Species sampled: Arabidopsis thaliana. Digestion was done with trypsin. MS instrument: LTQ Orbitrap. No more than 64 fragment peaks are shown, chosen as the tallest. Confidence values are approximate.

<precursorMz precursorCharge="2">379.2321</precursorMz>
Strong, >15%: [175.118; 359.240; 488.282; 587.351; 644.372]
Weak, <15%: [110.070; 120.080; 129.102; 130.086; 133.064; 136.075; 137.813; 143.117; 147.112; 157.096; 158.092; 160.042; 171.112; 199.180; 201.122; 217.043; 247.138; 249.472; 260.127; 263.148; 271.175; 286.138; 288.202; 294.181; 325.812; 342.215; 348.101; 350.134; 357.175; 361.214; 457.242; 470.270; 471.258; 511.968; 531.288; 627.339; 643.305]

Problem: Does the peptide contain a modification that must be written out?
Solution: No, none.

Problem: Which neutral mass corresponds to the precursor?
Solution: The calculation (m/z − 1.00728) × 2 returns 756.450 Da.

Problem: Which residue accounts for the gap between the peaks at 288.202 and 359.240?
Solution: The peaks are 71.038 apart, matching alanine (A) with residue mass 71.037.

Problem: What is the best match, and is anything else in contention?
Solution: LGVEALR
P(correct): 99%

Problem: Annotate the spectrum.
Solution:
m/z 644.37: y6
m/z 488.28: y4
m/z 175.12: y1
m/z 359.24: y3
m/z 587.35: y5
m/z 129.10: internal GV-CO
m/z 171.11: b2
m/z 294.18: y5++
m/z 470.27: b5
m/z 288.20: y2
m/z 271.18: y2-NH3
m/z 342.22: y3-NH3
m/z 143.12: a2
m/z 158.09: y1-NH3
m/z 357.18: internal GVEA
m/z 471.26: y4-NH3
m/z 627.34: y6-NH3
m/z 157.10: internal GV
m/z 286.14: internal GVE